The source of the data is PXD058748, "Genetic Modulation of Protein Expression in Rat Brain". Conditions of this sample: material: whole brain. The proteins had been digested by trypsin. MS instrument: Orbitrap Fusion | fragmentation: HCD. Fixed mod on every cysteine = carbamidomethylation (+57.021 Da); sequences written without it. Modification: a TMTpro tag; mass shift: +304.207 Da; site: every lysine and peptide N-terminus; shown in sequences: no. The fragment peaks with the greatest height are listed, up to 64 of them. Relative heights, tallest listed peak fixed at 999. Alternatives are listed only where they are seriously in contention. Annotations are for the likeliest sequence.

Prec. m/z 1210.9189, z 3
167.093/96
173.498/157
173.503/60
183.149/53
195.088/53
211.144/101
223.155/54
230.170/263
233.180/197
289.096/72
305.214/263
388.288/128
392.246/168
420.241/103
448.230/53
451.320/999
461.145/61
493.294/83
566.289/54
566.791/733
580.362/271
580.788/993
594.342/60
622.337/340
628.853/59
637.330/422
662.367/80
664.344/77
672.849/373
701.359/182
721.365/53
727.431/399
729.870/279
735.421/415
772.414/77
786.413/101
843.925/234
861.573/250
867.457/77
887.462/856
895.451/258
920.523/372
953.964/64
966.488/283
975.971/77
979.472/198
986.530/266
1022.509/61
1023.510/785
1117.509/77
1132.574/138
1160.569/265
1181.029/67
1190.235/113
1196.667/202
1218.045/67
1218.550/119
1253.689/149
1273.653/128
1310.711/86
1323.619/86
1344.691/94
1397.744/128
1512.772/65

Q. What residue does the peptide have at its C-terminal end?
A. Lysine, symbol K.

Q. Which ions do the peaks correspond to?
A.
y1: 451.320
b8^2: 580.788
y4: 887.462
b7: 1023.510
b9^2: 637.330
b4: 735.421
y3: 727.431
b10^2: 672.849
b3: 622.337
b6: 966.488
b12^2: 729.870
y2: 580.362
y5: 986.530
b8: 1160.569
cleaved tag: 305.214
b5: 895.451
b14^2: 843.925
y7: 1196.667
b11^2: 701.359
b1: 392.246
y8: 1253.689
a8: 1132.574
y10: 1397.744
b9: 1273.653
b22^2 iso1: 1218.550
b13^2: 786.413
internal PL: 211.144
internal GH-28: 167.093
b10: 1344.691
y9: 1310.711
b2: 493.294
a5: 867.457
b19^2: 1117.509
internal CQ: 289.096
b21-17^2: 1181.029
b22^2: 1218.045
y11: 1512.772
internal CQGD: 461.145
a3: 594.342
internal GH: 195.088
internal PL-28: 183.149

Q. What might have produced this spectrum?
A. STELCAGHLAGGIDSCQGDSGGPLVCFEK, probability 99%

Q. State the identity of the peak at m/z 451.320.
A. For m/z 451.320, the assignment is y1: the last residue (K), charge 1+.

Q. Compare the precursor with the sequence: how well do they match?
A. Against the calculated m/z of 1210.9209, the error is -1.7 ppm.

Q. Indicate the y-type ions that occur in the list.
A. y1, y2, y3, y4, y5, y7, y8, y9, y10 and y11.

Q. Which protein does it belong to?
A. Plasminogen (Plg, Q01177), residues 743 to 771.